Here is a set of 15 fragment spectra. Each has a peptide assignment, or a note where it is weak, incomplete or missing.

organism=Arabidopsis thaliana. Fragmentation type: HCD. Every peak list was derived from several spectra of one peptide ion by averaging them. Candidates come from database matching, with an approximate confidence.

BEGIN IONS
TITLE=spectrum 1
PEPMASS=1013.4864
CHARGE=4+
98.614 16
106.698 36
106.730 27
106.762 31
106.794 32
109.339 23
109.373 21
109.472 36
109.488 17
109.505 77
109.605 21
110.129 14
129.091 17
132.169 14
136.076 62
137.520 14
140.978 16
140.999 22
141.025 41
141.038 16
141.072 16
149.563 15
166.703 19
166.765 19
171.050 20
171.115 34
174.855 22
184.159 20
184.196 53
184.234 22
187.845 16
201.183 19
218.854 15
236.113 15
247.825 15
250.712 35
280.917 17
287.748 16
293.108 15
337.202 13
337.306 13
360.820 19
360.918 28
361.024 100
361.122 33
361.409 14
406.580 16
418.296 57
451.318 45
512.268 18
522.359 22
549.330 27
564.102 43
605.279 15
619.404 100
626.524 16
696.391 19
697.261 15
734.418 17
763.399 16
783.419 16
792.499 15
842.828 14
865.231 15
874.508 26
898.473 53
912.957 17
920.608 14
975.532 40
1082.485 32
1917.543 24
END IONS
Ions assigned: y1 = 451.318; y2 = 522.359; y3 = 619.404; y4 = 734.418; b1 = 418.296; b2 = 549.330; b3 = 696.391; b4 = 783.419; b5 = 898.473; imm(Y) = 136.076
Best match: [+304.2054]-IMFSDWEN[+0.9840]GYNAMTDTYENLFEAGVIDPAK[+304.2054]
Assignment confidence: likely, 65%
Lower-ranked matches: [+304.2054]-IMFSDWENGYN[+0.9840]AMTDTYENLFEAGVIDPAK[+304.2054] (unlikely, 10%); [+304.2054]-IMFSDWENGYNAMTDTYEN[+0.9840]LFEAGVIDPAK[+304.2054] (unlikely, 10%)
The site of the modification is ambiguous.

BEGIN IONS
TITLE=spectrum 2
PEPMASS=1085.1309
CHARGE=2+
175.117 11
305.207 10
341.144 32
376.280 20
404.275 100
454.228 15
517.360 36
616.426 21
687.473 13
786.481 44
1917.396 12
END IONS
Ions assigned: y1 = 175.117; y7 = 786.481; b1 = 404.275; b2 = 517.360; b3 = 616.426; b4 = 687.473; a1 = 376.280; int. ENP = 341.144; int. IENP = 454.228; intact tag = 305.207
Best match: [+304.2054]-VIVAIENPQDIIVQSAR
Assignment confidence: probable, 90%
Modifications: an iTRAQ 8-plex tag on the N-terminus | Bonds covered: 6 of 16 | Residues whose order the peaks leave open: I5-D10, I11-A16

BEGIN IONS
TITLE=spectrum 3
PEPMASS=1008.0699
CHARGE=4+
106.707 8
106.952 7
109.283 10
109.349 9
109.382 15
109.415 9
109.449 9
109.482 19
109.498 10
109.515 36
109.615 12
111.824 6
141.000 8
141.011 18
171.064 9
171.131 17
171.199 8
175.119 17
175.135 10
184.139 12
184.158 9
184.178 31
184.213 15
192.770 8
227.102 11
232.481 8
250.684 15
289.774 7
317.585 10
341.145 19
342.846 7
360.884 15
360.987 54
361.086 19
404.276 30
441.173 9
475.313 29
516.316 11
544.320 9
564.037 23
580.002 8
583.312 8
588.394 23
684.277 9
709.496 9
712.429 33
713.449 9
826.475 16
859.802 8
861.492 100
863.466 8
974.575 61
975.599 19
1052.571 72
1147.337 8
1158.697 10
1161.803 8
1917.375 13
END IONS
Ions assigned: y1 = 175.119; y4 = 516.316; y6 = 712.429; y7 = 826.475; y9 = 1052.571; b1 = 404.276; b2 = 475.313; b3 = 588.394; b6 = 861.492; b7 = 974.575; b9 = 1158.697; int. PEN = 341.145
Best match: [+304.2054]-VALTGDIIALAGLK[+304.2054]DTITGETLSDPENPVVLER
Assignment confidence: probable, 90%
Modifications: an iTRAQ 8-plex tag on the N-terminus and an iTRAQ 8-plex tag on K14 | Bonds covered: 11 of 32 | Residues whose order the peaks leave open: T4-D6, I8-A9, L10-D24, P25-E26, P28-V29, V30-E32

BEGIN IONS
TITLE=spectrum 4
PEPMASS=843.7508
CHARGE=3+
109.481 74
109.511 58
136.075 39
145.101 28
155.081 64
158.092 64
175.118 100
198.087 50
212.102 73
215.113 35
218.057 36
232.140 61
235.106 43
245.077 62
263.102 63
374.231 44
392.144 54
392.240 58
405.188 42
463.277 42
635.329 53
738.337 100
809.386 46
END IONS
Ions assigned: y1 = 175.118; y2 = 232.140; b1 = 392.240; b2 = 463.277; b4 = 738.337; b5 = 809.386; y1-17 = 158.092; y2-17 = 215.113; int. FDE = 392.144
Best match: [+304.2054]-SAC[+57.0215]DAAGSLLVFDEVQC[+57.0215]GLGR
Assignment confidence: probable, 90%
Modifications: an iTRAQ 8-plex tag on the N-terminus, carbamidomethylation on C3 and carbamidomethylation on C17 | Bonds covered: 6 of 20 | Residues whose order the peaks leave open: C3-D4, A6-L19

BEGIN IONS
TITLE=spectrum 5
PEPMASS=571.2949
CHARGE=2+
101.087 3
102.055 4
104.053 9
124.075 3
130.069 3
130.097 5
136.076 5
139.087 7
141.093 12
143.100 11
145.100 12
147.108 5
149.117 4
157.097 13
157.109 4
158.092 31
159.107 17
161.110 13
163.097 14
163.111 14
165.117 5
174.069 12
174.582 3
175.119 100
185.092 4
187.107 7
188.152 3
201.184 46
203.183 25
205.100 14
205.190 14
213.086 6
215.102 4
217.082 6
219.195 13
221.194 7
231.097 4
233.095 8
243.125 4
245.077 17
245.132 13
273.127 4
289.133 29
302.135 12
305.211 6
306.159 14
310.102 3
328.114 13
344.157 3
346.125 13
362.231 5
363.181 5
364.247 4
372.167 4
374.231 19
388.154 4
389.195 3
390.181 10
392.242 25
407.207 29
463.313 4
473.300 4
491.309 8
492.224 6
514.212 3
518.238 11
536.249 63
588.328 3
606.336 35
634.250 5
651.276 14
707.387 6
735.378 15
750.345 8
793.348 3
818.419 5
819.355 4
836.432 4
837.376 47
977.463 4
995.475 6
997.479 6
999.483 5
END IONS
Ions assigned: y1 = 175.119; y2 = 306.159; y3 = 407.207; y4 = 536.249; y5 = 651.276; y6 = 750.345; b1 = 392.242; b2 = 491.309; b3 = 606.336; b4 = 735.378; b5 = 836.432; y1-18 = 157.109; y1-17 = 158.092; y2-17 = 289.133; y3-18 = 389.195; y3-17 = 390.181; y4-18 = 518.238; y5-17 = 634.250; b2-18 = 473.300; b3-18 = 588.328; b5-18 = 818.419; a1 = 364.247; a2 = 463.313; a4 = 707.387; int. VD-28 = 187.107; int. TM-28 = 205.100; int. ET-18 = 213.086; int. VD = 215.102; int. DE-28 = 217.082; int. ET = 231.097; int. TM = 233.095; int. DE = 245.077; int. DET-18 = 328.114; int. DET = 346.125; imm(E) = 102.055; imm(M) = 104.053; intact tag = 305.211
Best match: [+304.2054]-SVDETMR
Assignment confidence: confident, 99%
Modifications: an iTRAQ 8-plex tag on the N-terminus | Bonds covered: 6 of 6 | Residues whose order the peaks leave open: none

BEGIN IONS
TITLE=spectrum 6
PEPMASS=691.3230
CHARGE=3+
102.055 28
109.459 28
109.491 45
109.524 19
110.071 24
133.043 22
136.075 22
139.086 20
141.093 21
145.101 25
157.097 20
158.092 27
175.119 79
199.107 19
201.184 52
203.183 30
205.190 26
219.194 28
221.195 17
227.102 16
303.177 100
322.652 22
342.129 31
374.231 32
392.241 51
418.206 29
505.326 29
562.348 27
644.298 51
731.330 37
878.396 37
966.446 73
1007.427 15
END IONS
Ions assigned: y1 = 175.119; y3 = 303.177; y4 = 418.206; y6 = 644.298; y6^2 = 322.652; y7 = 731.330; y8 = 878.396; y9 = 1007.427; b1 = 392.241; b2 = 505.326; b3 = 562.348; b6 = 966.446; y1-17 = 158.092; int. PE-28 = 199.107; int. PE = 227.102; int. PED = 342.129; imm(E) = 102.055; imm(C(cam)) = 133.043
Best match: [+304.2054]-SLGC[+57.0215]EDVEFSPEDAGR
Assignment confidence: confident, 99%
Modifications: an iTRAQ 8-plex tag on the N-terminus and carbamidomethylation on C4 | Bonds covered: 11 of 15 | Residues whose order the peaks leave open: C4-D6, P11-E12, A14-G15

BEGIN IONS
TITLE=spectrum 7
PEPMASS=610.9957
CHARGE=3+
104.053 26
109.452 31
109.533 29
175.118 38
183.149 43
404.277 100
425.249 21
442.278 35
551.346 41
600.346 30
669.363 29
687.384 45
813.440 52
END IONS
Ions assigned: y1 = 175.118; y4 = 442.278; y6 = 600.346; y7 = 687.384; b1 = 404.277; b2 = 551.346; b4 = 813.440; y4-17 = 425.249; y7-18 = 669.363; imm(M) = 104.053
Best match: [+304.2054]-VFFDMSLSGTPIGR
Assignment confidence: confident, 99%
Modifications: an iTRAQ 8-plex tag on the N-terminus | Bonds covered: 7 of 13 | Residues whose order the peaks leave open: F3-D4, M5-L7, G9-T10, P11-G13

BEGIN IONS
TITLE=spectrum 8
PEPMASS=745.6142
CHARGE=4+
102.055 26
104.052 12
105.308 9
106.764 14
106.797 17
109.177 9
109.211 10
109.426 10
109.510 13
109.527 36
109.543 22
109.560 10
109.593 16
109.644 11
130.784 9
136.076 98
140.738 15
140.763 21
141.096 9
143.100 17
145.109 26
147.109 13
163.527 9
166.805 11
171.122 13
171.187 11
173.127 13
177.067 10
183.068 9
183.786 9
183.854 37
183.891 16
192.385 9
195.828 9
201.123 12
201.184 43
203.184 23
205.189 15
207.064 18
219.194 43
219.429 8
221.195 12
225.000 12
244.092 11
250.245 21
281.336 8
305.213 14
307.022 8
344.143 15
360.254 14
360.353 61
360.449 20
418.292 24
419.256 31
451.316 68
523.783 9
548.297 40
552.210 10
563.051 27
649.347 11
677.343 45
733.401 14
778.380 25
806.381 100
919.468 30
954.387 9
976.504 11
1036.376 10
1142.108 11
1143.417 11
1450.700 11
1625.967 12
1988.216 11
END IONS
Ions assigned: y1 = 451.316; b1 = 419.256; b2 = 548.297; b3 = 677.343; b4 = 806.381; b5 = 919.468; b10 = 1450.700; a3 = 649.347; a4 = 778.380; int. LDD = 344.143; imm(E) = 102.055; imm(M) = 104.052; imm(Y) = 136.076; intact tag = 305.213
Best match: [+304.2054]-NEEELTSLDDYIENMGENQK[+304.2054]
Assignment confidence: probable, 90%
Modifications: an iTRAQ 8-plex tag on the N-terminus and an iTRAQ 8-plex tag on K20 | Bonds covered: 7 of 19 | Residues whose order the peaks leave open: T6-D10, Y11-Q19

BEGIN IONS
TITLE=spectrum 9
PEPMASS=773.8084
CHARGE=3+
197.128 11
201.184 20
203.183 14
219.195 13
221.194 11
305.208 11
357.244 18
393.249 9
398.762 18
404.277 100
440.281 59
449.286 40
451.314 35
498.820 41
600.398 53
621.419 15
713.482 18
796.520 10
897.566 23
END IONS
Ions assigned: y1 = 451.314; y3 = 621.419; b1 = 404.277; b3 = 600.398; b4 = 713.482; b5-18 = 796.520; b6-18 = 897.566; int. PV = 197.128; intact tag = 305.208
Best match: [+304.2054]-VPVITTVAGALATAEGIK[+304.2054]
Assignment confidence: probable, 90%
Modifications: an iTRAQ 8-plex tag on the N-terminus and an iTRAQ 8-plex tag on K18 | Bonds covered: 5 of 17 | Residues whose order the peaks leave open: P2-V3, T5-E15, G16-I17

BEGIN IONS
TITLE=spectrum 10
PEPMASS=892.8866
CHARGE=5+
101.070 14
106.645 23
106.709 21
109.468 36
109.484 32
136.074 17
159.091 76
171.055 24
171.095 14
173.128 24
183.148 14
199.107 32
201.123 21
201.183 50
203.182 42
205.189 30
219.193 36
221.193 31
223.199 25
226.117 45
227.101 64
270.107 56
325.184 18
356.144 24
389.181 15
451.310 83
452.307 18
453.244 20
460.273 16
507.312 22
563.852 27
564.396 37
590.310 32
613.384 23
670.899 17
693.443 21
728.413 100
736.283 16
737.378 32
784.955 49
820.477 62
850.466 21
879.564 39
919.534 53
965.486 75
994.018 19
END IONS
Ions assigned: y1 = 451.310; y2 = 564.396; y3 = 693.443; y5 = 919.534; y5^2 = 460.273; b3^2 = 507.312; b4^2 = 563.852; b5^2 = 613.384; b6^2 = 670.899; b7^2 = 728.413; b8^2 = 784.955; b9^2 = 820.477; int. PQV = 325.184; int. PEE = 356.144; int. PQVQ = 453.244; imm(Q) = 101.070; imm(Y) = 136.074; y1 M+1 = 452.307
Best match: [+304.2054]-FK[+304.2054]ELVDDLAM[+15.9949]QAVANPQVQYVSIEDIPEEIK[+304.2054]
Assignment confidence: probable, 90%
Modifications: an iTRAQ 8-plex tag on the N-terminus, an iTRAQ 8-plex tag on K2, oxidation on M10 and an iTRAQ 8-plex tag on K31 | Bonds covered: 11 of 30 | Residues whose order the peaks leave open: F1-E3, M10-I26, P27-E28

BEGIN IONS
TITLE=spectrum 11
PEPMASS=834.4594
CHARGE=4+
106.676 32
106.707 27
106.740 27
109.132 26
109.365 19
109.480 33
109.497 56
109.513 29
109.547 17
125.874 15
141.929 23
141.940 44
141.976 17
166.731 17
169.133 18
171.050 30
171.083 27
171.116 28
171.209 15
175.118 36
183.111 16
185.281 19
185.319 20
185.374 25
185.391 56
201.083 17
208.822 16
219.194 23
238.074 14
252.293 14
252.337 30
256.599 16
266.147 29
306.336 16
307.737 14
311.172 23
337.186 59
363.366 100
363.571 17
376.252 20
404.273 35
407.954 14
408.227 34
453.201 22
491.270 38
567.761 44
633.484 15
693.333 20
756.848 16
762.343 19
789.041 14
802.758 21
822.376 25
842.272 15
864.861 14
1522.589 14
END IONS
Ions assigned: y1 = 175.118; b1 = 376.252; b2 = 491.270; b4 = 693.333; b5 = 822.376
Best match: [+304.2054]-ADSDEVTAPPAAAIAGSQPVGVNIAELVLVR
Assignment confidence: possible, 60%
Lower-ranked matches: another sequence or form (possible, 40%)

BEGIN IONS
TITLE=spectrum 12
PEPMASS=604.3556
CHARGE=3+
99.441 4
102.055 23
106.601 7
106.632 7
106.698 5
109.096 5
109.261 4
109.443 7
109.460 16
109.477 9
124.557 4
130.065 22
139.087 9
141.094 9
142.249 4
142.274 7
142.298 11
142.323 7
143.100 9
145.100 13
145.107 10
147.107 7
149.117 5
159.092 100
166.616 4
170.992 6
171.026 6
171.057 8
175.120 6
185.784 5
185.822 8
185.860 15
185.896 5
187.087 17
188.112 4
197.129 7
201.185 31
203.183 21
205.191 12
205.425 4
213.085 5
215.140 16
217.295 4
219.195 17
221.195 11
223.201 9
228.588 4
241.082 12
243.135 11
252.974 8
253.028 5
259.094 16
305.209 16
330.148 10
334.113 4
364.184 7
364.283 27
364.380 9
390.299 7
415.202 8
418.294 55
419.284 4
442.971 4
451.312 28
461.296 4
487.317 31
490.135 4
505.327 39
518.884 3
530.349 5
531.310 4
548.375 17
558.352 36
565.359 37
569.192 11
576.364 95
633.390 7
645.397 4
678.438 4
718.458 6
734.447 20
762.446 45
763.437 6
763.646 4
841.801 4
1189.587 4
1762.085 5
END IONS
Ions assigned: y1 = 451.312; y2 = 565.359; y3 = 678.438; b1 = 418.294; b2 = 505.327; b3 = 576.364; b4 = 762.446; b2-18 = 487.317; b3-18 = 558.352; a1 = 390.299; a3 = 548.375; a4 = 734.447; int. IE-28 = 215.140; int. EE-18 = 241.082; int. IE = 243.135; int. EE = 259.094; imm(E) = 102.055; imm(W) = 159.092; intact tag = 305.209; b4 M+1 = 763.437
Best match: [+304.2054]-LSAWIEEINK[+304.2054]
Assignment confidence: confident, 99%
Modifications: an iTRAQ 8-plex tag on the N-terminus and an iTRAQ 8-plex tag on K10 | Bonds covered: 7 of 9 | Residues whose order the peaks leave open: I5-E7

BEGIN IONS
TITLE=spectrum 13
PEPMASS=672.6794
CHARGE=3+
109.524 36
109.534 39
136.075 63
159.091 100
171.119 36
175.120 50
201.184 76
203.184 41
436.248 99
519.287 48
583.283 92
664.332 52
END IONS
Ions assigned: y1 = 175.120; y6 = 664.332; b1 = 436.248; b2 = 583.283; b2-64 = 519.287; imm(W) = 159.091
Best match: [+304.2054]-MM[+15.9949]WLIDELGVEGFR
Assignment confidence: probable, 85%
Lower-ranked matches: another sequence or form (unlikely, 15%)
Modifications: an iTRAQ 8-plex tag on the N-terminus and oxidation on M2 | Bonds covered: 4 of 13 | Residues whose order the peaks leave open: W3-L8, G9-F13

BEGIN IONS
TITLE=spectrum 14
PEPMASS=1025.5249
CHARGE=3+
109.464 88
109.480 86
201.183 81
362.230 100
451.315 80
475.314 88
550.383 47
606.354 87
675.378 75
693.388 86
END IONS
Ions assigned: y1 = 451.315; y2 = 550.383; b1 = 362.230; b2 = 475.314; b3 = 606.354; b4 = 693.388; b4-18 = 675.378
Best match: [+304.2054]-GLMSIEDDAAPTQSDFIENWVK[+304.2054]
Assignment confidence: probable, 90%
Modifications: an iTRAQ 8-plex tag on the N-terminus and an iTRAQ 8-plex tag on K22 | Bonds covered: 6 of 21 | Residues whose order the peaks leave open: I5-W20

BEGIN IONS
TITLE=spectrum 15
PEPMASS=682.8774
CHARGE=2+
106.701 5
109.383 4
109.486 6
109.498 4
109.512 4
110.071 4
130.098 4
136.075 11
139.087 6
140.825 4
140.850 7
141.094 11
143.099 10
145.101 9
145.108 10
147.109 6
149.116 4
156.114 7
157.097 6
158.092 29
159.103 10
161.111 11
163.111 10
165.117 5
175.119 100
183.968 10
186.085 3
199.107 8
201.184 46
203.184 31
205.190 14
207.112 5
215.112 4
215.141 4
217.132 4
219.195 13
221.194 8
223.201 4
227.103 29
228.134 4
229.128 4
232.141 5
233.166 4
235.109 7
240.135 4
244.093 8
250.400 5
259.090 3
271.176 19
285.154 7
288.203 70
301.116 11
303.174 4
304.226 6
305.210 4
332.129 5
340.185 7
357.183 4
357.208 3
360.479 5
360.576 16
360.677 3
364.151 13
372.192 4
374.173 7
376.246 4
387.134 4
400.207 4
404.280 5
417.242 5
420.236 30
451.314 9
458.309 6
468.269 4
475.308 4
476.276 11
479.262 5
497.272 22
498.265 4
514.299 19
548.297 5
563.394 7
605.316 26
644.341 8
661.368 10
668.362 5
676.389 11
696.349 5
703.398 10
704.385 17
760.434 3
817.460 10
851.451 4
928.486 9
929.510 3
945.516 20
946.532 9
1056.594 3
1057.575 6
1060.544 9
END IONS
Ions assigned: y1 = 175.119; y2 = 288.203; y3 = 417.242; y4 = 514.299; y5 = 661.368; y6 = 760.434; y7 = 817.460; y8 = 945.516; b1 = 420.236; b2 = 548.297; b3 = 605.316; b4 = 704.385; b5 = 851.451; y1-17 = 158.092; y2-17 = 271.176; y4-17 = 497.272; y5-17 = 644.341; y8-17 = 928.486; b7-17 = 1060.544; a4 = 676.389; int. GV = 157.097; int. QG = 186.085; int. PE-28 = 199.107; int. PE = 227.103; int. QGV = 285.154; int. PEI = 340.185; int. FPE = 374.173; intact tag = 305.210; y8 M+1 = 946.532
Best match: [+304.2054]-DQGVFPEIR
Assignment confidence: confident, 99%
Modifications: an iTRAQ 8-plex tag on the N-terminus | Bonds covered: 8 of 8 | Residues whose order the peaks leave open: none